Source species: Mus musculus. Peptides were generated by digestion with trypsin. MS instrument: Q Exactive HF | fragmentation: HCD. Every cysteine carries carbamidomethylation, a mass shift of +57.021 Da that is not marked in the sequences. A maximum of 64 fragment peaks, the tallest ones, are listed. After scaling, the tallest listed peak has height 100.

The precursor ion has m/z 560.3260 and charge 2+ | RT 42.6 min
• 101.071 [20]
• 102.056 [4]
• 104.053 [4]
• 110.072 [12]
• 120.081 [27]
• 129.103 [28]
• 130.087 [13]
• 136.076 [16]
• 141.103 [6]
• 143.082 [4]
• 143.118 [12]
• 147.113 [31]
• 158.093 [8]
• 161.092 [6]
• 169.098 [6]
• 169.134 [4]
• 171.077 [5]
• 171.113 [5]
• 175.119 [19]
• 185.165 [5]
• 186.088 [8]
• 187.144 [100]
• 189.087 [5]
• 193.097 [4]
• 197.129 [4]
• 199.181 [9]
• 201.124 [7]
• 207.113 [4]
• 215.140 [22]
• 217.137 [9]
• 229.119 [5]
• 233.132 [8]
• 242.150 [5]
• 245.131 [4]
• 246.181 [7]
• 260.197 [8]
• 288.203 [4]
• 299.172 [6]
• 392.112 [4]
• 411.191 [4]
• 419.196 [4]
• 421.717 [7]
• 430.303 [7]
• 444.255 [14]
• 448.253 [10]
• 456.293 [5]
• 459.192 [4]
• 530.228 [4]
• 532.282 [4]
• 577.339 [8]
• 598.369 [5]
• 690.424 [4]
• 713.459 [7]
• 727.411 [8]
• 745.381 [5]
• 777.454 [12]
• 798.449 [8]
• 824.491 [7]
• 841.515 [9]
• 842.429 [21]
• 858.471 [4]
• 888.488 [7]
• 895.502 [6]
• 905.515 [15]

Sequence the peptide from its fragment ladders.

Taking the precursor at m/z 560.3260 with its charge of 2+, we get a neutral mass of 1118.637 Da.

Here is the y series, read from the C-terminus and starting from water plus a proton (19.018):
y1 147.113: +128.095 = K
y2 246.181: +99.068 = V
y4 430.303: +184.122 = tentatively A + L/I, order unknown
y5 577.339: +147.036 = M(+15.99)
y6 690.424: +113.085 = L/I
y7 777.454: +87.030 = S
y8 905.515: +128.061 = Q
Step from the last y ion to MH+: 214.13 = tentatively L/I + T, order unknown

Partial sequence: {214.13}QSLM[Oxidation]{184.122}VK. I and L are not distinguished.

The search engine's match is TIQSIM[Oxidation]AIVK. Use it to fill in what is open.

The gap of 214.13 is TI, calculated 214.132.
The gap of 184.122 is AI, calculated 184.121.
Whole peptide: calculated 1118.637 Da, measured 1118.637.

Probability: 0.99
Labelled peaks: a2 = 187.14, y1 = 147.11, y1-H2O = 129.10, b2 = 215.14, imm. Q = 101.07, y8 = 905.52, y8-H2O^2 = 444.26, y1-NH3 = 130.09, y7 = 777.45, y8-CH4SO = 841.52, y5 = 577.34, y8-NH3 = 888.49, y7-CH4SO = 713.46, y2 = 246.18, y4 = 430.30, b2-H2O = 197.13, imm. M = 104.05, y6 = 690.42, internal SIM[Oxidation]A = 419.20